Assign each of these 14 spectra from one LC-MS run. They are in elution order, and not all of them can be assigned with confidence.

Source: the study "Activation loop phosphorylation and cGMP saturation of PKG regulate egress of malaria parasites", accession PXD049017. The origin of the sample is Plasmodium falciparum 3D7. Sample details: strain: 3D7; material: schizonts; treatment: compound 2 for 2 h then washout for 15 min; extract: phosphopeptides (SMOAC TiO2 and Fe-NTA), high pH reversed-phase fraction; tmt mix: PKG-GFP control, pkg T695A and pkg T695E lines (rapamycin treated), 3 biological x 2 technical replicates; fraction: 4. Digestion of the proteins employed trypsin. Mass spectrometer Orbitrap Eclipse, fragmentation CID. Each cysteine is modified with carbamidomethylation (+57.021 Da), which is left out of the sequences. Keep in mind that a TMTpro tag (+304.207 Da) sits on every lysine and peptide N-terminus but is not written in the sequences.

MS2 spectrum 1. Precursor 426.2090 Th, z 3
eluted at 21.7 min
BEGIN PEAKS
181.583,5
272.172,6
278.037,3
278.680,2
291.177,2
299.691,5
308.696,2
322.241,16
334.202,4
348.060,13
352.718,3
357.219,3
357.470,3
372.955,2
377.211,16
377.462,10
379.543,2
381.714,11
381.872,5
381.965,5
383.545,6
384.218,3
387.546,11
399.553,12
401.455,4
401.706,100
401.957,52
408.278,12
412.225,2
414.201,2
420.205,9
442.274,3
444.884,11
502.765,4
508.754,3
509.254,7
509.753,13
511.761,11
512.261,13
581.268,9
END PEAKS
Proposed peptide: HRS[Phospho]YSSR
Confidence in the match: tentative, 40%
Competing matches: HRSYSS[Phospho]R (speculative, 20%); HRSYS[Phospho]SR (speculative, 15%); none of these (speculative, 25%)
Same sequence; the site is what is uncertain.
Explained peaks for the leading candidate: 442.274: b1; 299.691: b2^2+; 581.268: y5-98; 291.177: b2-17^2+; 334.202: b3-98^2+; 502.765: b6-98^2+; 420.205: parent-18^3+

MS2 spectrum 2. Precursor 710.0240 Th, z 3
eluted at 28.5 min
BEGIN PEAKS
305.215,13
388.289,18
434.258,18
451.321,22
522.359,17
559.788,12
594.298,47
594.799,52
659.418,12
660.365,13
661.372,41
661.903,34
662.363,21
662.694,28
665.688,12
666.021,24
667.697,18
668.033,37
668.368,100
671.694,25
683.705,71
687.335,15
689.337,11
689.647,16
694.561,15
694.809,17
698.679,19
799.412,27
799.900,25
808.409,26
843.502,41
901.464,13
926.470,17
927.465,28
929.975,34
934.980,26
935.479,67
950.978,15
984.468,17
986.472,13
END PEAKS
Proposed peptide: EYNHNRS[Phospho]PSHAK
Confidence in the match: firm, 99%
Explained peaks: 451.321: y1; 522.359: y2; 659.418: y3; 843.502: y5; 434.258: b1; 559.788: b6^2+; 660.365: y9-98^2+; 594.298: b7-98^2+; 305.215: whole tag; 594.799: b7-98^2+ iso1

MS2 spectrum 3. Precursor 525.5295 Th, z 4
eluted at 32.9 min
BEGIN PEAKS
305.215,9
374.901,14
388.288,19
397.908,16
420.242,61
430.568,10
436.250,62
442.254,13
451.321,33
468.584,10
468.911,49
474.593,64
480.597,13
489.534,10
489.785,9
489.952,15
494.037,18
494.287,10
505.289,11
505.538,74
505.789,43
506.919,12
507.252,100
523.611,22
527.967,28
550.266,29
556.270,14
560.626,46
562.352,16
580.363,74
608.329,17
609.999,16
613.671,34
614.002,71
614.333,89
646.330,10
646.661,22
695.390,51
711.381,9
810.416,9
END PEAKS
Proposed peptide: no peptide assigned

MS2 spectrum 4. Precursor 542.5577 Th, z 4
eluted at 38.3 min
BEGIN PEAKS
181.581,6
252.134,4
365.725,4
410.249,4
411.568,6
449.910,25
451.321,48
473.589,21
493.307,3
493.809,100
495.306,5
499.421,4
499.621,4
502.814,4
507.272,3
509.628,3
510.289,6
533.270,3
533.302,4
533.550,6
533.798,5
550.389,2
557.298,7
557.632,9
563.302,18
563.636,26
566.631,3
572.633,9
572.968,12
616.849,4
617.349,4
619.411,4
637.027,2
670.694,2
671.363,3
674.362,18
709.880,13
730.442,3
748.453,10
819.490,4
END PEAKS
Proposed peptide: unidentified

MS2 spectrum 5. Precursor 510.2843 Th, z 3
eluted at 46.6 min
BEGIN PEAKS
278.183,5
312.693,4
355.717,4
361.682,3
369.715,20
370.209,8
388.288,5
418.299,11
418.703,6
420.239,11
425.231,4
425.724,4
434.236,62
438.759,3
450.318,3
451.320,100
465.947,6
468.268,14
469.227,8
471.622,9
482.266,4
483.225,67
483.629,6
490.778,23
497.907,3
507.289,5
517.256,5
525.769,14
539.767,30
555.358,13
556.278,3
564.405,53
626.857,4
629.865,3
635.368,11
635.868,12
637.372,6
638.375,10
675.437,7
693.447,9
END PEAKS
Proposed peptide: IHS[Phospho]NEIK
Confidence in the match: tentative, 60%
Competing matches: IHS[Phospho]ENIK (speculative, 5%); none of these (speculative, 35%)
These differ by one swap of neighbours.
Explained peaks for the leading candidate: 451.320: y1; 564.405: y2; 693.447: y3; 556.278: y6^2+; 418.299: b1; 555.358: b2; 278.183: b2^2+; 361.682: b3^2+; 418.703: b4^2+; 483.225: b5^2+; 539.767: b6^2+; 675.437: y3-18; 438.759: y5-98^2+; 507.289: y6-98^2+; 312.693: b3-98^2+; 369.715: b4-98^2+; 434.236: b5-98^2+; 490.778: b6-98^2+

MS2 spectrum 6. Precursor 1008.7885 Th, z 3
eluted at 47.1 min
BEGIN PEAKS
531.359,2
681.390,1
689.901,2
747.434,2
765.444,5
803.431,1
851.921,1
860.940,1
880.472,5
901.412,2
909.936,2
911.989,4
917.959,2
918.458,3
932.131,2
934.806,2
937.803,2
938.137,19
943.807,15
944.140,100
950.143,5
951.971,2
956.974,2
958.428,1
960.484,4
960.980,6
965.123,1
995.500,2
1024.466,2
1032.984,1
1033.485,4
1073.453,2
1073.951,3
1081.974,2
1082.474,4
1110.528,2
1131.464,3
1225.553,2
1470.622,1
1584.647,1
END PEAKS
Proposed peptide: KRVS[Phospho]S[Phospho]DDEDDDDNEQGK
Confidence in the match: good, 90%
Explained peaks: 765.444: y4; 958.428: b10^2+; 1073.453: b12^2+; 747.434: y4-18; 531.359: b4-98^2+; 851.921: b9-98^2+; 1024.466: b12-98^2+; 1073.951: b12^2+ iso1

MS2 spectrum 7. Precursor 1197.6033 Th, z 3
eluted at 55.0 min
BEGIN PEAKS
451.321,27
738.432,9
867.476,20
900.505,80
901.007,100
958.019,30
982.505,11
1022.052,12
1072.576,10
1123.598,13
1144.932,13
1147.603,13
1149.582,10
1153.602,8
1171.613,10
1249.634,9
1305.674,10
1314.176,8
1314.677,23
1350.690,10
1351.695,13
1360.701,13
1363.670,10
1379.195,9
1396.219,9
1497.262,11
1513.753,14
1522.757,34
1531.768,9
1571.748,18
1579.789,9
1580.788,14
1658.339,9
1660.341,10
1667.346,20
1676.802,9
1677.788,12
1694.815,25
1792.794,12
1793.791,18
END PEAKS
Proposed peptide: GASTTAGS[Phospho]TTGATTGANAVQSKDETADK
Confidence in the match: speculative, 20%
Competing matches: GASTT[Phospho]AGSTTGATTGANAVQSKDETADK (speculative, 20%); GAST[Phospho]TAGSTTGATTGANAVQSKDETADK (speculative, 15%); GAS[Phospho]TTAGSTTGATTGANAVQSKDETADK (speculative, 15%); none of these (speculative, 30%)
Same sequence; the site is what is uncertain.
Explained peaks for the leading candidate: 451.321: y1; 738.432: y4; 867.476: y5; 982.505: y6; 900.505: y11^2+; 1579.789: y26^2+; 1249.634: b12-98; 1350.690: b13-98; 901.007: y11^2+ iso1; 1351.695: b13-98 iso1

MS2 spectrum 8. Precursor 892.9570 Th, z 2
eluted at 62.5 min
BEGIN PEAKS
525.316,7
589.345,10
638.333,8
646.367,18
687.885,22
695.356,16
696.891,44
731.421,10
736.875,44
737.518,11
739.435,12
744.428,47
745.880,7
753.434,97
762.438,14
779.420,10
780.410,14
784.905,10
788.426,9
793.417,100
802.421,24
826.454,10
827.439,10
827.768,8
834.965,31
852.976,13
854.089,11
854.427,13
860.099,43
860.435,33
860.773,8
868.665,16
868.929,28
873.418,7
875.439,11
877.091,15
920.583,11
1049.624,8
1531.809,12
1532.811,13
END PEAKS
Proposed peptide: unidentified

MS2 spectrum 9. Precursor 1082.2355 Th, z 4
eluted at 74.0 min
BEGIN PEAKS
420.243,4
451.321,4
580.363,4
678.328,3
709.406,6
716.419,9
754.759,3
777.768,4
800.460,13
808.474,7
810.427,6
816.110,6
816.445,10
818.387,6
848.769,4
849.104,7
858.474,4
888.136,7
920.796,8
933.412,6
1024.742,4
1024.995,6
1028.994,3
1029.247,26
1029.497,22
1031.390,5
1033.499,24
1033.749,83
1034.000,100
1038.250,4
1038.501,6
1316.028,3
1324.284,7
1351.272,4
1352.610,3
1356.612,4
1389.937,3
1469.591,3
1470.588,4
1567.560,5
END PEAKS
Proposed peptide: unidentified

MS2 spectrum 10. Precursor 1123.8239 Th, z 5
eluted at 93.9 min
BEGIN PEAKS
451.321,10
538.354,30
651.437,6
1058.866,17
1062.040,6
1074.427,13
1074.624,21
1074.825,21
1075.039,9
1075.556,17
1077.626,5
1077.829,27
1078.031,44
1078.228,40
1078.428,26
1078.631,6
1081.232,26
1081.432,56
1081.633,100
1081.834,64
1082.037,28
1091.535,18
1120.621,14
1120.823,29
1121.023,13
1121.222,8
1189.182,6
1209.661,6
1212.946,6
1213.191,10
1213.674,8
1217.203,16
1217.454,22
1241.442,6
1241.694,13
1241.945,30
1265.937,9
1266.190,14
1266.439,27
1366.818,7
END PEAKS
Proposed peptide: unassigned

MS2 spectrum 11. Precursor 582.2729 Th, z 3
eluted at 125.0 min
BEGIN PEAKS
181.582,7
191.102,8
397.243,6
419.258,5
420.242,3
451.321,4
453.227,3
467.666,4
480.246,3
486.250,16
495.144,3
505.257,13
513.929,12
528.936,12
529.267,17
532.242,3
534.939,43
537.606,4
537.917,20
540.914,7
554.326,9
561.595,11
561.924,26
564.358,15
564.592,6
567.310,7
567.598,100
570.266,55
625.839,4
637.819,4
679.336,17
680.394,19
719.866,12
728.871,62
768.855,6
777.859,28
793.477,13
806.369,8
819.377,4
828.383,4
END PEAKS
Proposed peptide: no reliable match

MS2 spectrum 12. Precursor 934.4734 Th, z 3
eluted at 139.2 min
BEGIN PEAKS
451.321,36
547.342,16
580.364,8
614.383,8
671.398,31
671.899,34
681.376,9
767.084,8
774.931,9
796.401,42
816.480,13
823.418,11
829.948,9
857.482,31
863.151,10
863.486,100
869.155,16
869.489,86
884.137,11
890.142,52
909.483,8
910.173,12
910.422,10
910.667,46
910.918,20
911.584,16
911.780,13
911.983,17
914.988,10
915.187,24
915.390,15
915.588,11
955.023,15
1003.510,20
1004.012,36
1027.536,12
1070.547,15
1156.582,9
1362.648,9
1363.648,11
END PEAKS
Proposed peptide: unidentified

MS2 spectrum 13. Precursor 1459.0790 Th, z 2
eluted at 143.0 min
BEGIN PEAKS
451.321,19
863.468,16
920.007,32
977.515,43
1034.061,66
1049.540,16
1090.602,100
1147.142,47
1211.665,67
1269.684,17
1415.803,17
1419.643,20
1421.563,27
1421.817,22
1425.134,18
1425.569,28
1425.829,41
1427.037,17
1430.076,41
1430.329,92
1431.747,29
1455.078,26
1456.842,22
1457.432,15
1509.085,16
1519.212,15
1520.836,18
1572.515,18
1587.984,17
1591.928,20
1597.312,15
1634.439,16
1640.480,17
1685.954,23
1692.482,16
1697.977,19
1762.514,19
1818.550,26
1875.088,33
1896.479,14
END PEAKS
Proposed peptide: no peptide assigned

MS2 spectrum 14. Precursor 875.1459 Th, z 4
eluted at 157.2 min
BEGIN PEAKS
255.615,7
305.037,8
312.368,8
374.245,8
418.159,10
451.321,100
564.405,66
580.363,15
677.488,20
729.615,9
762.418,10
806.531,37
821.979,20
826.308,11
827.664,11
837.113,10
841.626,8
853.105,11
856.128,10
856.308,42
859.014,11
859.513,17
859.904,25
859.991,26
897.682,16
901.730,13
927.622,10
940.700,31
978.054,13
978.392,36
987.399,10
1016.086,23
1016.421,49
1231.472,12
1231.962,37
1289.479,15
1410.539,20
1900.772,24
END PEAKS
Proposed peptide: no reliable match